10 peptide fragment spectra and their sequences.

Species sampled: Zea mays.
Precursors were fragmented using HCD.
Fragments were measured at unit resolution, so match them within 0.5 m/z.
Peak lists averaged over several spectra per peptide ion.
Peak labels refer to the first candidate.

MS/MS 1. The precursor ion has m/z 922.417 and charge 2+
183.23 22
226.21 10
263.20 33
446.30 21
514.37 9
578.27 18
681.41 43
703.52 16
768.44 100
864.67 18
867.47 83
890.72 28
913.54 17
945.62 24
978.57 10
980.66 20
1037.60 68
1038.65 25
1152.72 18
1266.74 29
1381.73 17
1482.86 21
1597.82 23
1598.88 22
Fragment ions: 681.41 -> y5+ | 768.44 -> y6+ | 867.47 -> y7+ | 980.66 -> y8+ | 1037.60 -> y9+ | 1152.72 -> y10+ | 1266.74 -> y11+ | 1381.73 -> y12+ | 1482.86 -> y13+ | 1597.82 -> y14+ | 578.27 -> b5+ | 913.54 -> precursor-H2O++ | 1038.65 -> y9+ iso1 | 1598.88 -> y14+ iso1
Putative peptide: VM[+15.9949]DTDNDGIVSYEELK (prob. 99%)
Molecular formula: C77H122N18O32S | Matched intensity: 73%

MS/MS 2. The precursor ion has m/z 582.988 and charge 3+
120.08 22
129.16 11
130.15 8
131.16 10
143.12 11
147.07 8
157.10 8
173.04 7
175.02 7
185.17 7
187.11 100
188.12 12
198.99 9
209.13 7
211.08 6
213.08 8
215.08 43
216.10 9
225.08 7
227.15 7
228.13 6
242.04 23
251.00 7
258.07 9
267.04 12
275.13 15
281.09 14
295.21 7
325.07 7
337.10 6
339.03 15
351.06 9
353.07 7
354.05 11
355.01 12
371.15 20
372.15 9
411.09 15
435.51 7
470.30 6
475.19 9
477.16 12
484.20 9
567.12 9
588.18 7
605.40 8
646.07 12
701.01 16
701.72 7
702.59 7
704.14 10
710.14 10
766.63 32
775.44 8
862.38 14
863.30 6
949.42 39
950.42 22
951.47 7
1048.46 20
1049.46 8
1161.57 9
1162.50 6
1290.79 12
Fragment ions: 147.07 -> y1+ | 275.13 -> y2+ | 477.16 -> y4+ | 605.40 -> y5+ | 775.44 -> y7+ | 862.38 -> y8+ | 949.42 -> y9+ | 475.19 -> y9++ | 1048.46 -> y10+ | 1161.57 -> y11+ | 646.07 -> y12++ | 710.14 -> y13++ | 766.63 -> y14++ | 215.08 -> b2+ | 258.07 -> y2-NH3+ | 588.18 -> y5-NH3+ | 187.11 -> a2+ | 863.30 -> y8+ iso1 | 950.42 -> y9+ iso1 | 1049.46 -> y10+ iso1 | 1162.50 -> y11+ iso1
Putative peptide: TLLQ[+0.9840]ELVSSAVQSDKK (prob. 99%)
Molecular formula: C75H131N19O28 | Matched intensity: 48%

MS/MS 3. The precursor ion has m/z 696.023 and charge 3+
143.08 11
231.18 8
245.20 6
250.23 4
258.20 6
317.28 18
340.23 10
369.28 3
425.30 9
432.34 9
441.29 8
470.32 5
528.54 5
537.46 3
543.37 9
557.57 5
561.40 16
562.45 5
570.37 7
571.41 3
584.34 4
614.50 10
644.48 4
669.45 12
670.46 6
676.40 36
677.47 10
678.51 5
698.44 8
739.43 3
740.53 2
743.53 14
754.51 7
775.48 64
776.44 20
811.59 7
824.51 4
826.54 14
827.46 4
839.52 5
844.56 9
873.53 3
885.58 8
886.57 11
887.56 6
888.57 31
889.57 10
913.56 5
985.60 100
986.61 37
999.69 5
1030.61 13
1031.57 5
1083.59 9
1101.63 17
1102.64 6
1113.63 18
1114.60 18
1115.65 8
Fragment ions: 317.28 -> y3+ | 432.34 -> y4+ | 561.40 -> y5+ | 676.40 -> y6+ | 775.48 -> y7+ | 888.57 -> y8+ | 985.60 -> y9+ | 1113.63 -> y11+ | 557.57 -> y11++ | 614.50 -> b6+ | 743.53 -> b7+ | 844.56 -> b8+ | 1030.61 -> b10+ | 1101.63 -> b11+ | 885.58 -> b17++ | 543.37 -> y5-H2O+ | 258.20 -> b3-H2O+ | 826.54 -> b8-H2O+ | 1083.59 -> b11-H2O+ | 754.51 -> b15-H2O++ | 562.45 -> y5+ iso1 | 677.47 -> y6+ iso1 | 776.44 -> y7+ iso1 | 889.57 -> y8+ iso1 | 986.61 -> y9+ iso1 | 1031.57 -> b10+ iso1 | 1102.64 -> b11+ iso1
Putative peptide: STSKPIETEGAPLVDEDGLK (prob. 99%)
Molecular formula: C89H148N22O35 | Matched intensity: 71%

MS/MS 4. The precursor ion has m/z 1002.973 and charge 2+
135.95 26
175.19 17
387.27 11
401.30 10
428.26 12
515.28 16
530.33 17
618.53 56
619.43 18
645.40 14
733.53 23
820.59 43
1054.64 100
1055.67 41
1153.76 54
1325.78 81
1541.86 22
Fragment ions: 618.53 -> y6+ | 733.53 -> y7+ | 820.59 -> y8+ | 1054.64 -> y10+ | 1153.76 -> y11+ | 1325.78 -> y13+ | 1541.86 -> y15+ | 619.43 -> y6+ iso1 | 1055.67 -> y10+ iso1
Putative peptide: TFTNSEGDVSFSDLGLTSK (prob. 90%)
Molecular formula: C86H133N21O34 | Matched intensity: 78%

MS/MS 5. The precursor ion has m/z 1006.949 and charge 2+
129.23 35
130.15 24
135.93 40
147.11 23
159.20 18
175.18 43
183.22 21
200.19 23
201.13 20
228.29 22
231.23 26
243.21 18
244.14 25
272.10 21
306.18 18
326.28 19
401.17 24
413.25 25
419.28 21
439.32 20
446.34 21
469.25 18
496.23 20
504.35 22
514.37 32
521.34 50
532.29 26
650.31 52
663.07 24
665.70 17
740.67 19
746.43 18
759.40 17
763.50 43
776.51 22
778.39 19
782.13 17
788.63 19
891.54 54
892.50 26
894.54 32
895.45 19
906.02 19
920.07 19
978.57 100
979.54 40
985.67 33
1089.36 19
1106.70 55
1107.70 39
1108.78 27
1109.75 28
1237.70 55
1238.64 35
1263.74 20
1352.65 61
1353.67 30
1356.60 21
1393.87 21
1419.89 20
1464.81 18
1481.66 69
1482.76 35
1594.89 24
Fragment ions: 175.18 -> y1+ | 306.18 -> y2+ | 521.34 -> y4+ | 650.31 -> y5+ | 763.50 -> y6+ | 891.54 -> y7+ | 978.57 -> y8+ | 1106.70 -> y9+ | 1237.70 -> y10+ | 1352.65 -> y11+ | 1481.66 -> y12+ | 1594.89 -> y13+ | 419.28 -> b4+ | 532.29 -> b5+ | 776.51 -> b7+ | 746.43 -> y6-NH3+ | 272.10 -> b3-H2O+ | 401.17 -> b4-H2O+ | 514.37 -> b5-H2O+ | 759.40 -> b7-NH3+ | 504.35 -> a5+ or y4-NH3+ | 892.50 -> y7+ iso1 | 979.54 -> y8+ iso1 | 1107.70 -> y9+ iso1 | 1238.64 -> y10+ iso1 | 1353.67 -> y11+ iso1 | 1482.76 -> y12+ iso1
Putative peptide: TSTELEDMQSQIESQMR (prob. 99%)
Molecular formula: C79H133N23O34S2 | Matched intensity: 55%

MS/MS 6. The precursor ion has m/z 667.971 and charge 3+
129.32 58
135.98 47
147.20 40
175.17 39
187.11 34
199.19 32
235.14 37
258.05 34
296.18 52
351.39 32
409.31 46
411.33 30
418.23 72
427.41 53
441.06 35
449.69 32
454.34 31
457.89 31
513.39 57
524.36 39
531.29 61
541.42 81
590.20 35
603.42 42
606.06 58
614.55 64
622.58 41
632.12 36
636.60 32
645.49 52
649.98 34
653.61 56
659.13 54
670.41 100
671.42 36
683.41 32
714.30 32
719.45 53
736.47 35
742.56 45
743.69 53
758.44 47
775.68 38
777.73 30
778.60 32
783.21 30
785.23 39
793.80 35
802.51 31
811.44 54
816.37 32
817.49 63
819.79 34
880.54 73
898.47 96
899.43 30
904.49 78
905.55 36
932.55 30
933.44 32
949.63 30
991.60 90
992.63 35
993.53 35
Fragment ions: 147.20 -> y1+ | 454.34 -> y4+ | 541.42 -> y5+ | 670.41 -> y6+ | 817.49 -> y7+ | 904.49 -> y8+ | 991.60 -> y9+ | 296.18 -> b3+ | 811.44 -> b7+ | 898.47 -> b8+ | 671.42 -> y6+ iso1 | 899.43 -> b8+ iso1 | 905.55 -> y8+ iso1 | 992.63 -> y9+ iso1
Putative peptide: SAHPC[+57.0215]EESLSSFESGHLK (prob. 99%)
Molecular formula: C84H128N24O31S | Matched intensity: 28%

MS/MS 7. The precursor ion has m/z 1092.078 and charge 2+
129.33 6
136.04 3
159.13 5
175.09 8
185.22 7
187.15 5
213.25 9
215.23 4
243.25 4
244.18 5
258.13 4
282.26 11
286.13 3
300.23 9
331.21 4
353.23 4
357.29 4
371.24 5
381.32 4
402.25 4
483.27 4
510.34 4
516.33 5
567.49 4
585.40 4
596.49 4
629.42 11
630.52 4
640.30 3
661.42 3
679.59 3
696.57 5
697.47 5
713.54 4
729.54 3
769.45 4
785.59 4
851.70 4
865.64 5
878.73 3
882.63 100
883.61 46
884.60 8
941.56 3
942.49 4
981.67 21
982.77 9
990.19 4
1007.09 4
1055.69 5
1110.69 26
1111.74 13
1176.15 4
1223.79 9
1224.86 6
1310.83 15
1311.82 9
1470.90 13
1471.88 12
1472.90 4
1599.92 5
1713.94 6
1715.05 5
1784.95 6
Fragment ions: 175.09 -> y1+ | 402.25 -> y3+ | 516.33 -> y4+ | 629.42 -> y5+ | 785.59 -> y7+ | 882.63 -> y8+ | 981.67 -> y9+ | 1110.69 -> y10+ | 1223.79 -> y11+ | 1310.83 -> y12+ | 1470.90 -> y13+ | 1599.92 -> y14+ | 1713.94 -> y15+ | 1784.95 -> y16+ | 213.25 -> b2+ | 300.23 -> b3+ | 713.54 -> b7+ | 286.13 -> y2-NH3+ | 865.64 -> y8-NH3+ | 282.26 -> b3-H2O+ | 381.32 -> b4-H2O+ | 567.49 -> b6-NH3+ | 696.57 -> b7-NH3+ | 942.49 -> b9-H2O+ | 1055.69 -> b10-H2O+ | 185.22 -> a2+ | 371.24 -> a4+ | 630.52 -> y5+ iso1 | 883.61 -> y8+ iso1 | 982.77 -> y9+ iso1 | 1111.74 -> y10+ iso1 | 1224.86 -> y11+ iso1 | 1311.82 -> y12+ iso1 | 1471.88 -> y13+ iso1 | 1715.05 -> y15+ iso1
Putative peptide: VLSVANEC[+57.0215]SIEVPGVLNVQR (prob. 99%)
Molecular formula: C93H159N27O31S | Matched intensity: 77%

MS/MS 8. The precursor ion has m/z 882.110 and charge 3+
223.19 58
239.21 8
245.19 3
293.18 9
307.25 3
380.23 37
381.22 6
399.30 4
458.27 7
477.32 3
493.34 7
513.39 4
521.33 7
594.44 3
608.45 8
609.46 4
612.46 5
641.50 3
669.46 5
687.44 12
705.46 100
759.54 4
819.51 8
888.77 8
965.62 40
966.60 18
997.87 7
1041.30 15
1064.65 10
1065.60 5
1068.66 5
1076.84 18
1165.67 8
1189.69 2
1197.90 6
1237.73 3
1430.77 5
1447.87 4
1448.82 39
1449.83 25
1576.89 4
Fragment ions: 521.33 -> y5+ | 608.45 -> y6+ | 705.46 -> y7+ | 965.62 -> y9+ | 1064.65 -> y10+ | 1165.67 -> y11+ | 1448.82 -> y14+ | 1576.89 -> y15+ | 888.77 -> y17++ | 997.87 -> y19++ | 1041.30 -> y20++ | 1076.84 -> y21++ | 1197.90 -> y23++ | 380.23 -> b3+ | 493.34 -> b4+ | 1068.66 -> b10+ | 687.44 -> y7-H2O+ | 1430.77 -> y14-H2O+ | 223.19 -> a2+ | 381.22 -> b3+ iso1 | 609.46 -> y6+ iso1 | 966.60 -> y9+ iso1 | 1065.60 -> y10+ iso1 | 1449.83 -> y14+ iso1
Putative peptide: SYEIASFAAQKPDATVFLPSGSETK (prob. 99%)
Molecular formula: C119H182N28O40 | Matched intensity: 85%

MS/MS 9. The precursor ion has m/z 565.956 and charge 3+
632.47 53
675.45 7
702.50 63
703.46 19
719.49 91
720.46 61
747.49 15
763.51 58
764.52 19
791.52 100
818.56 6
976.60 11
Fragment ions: 632.47 -> y6+ | 719.49 -> y7+ | 976.60 -> y9+ | 791.52 -> b7+ | 675.45 -> b12++ | 702.50 -> b6-H2O+
Putative peptide: RYGEITAWSGMPTVK (prob. 90%)
Molecular formula: C76H118N20O22S | Matched intensity: 65%

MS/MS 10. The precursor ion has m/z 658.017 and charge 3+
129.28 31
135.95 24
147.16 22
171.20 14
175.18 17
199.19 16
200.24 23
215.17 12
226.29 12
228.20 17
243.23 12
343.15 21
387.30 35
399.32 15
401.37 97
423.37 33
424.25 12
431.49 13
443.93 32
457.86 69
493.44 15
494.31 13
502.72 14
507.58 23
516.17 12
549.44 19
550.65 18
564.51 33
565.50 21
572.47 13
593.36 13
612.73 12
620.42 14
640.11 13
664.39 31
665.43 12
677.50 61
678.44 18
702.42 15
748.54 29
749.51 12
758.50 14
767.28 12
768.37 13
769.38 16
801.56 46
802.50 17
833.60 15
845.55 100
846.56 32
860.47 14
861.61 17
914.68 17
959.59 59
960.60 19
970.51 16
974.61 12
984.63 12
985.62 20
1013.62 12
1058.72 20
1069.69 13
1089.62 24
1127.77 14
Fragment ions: 175.18 -> y1+ | 549.44 -> y5+ | 620.42 -> y6+ | 677.50 -> y7+ | 748.54 -> y8+ | 845.55 -> y9+ | 959.59 -> y10+ | 1058.72 -> y11+ | 171.20 -> b2+ | 423.37 -> b4+ | 593.36 -> b6+ | 664.39 -> b7+ | 801.56 -> b8+ | 401.37 -> b8++ | 914.68 -> b9+ | 457.86 -> b9++ | 1013.62 -> b10+ | 507.58 -> b10++ | 1127.77 -> b11+ | 564.51 -> b11++ | 424.25 -> b4+ iso1 | 665.43 -> b7+ iso1 | 678.44 -> y7+ iso1 | 749.51 -> y8+ iso1 | 802.50 -> b8+ iso1 | 846.56 -> y9+ iso1 | 960.60 -> y10+ iso1
Putative peptide: VADHGLAHLVNPAGAATTTR (prob. 99%)
Molecular formula: C84H138N28O27 | Matched intensity: 57%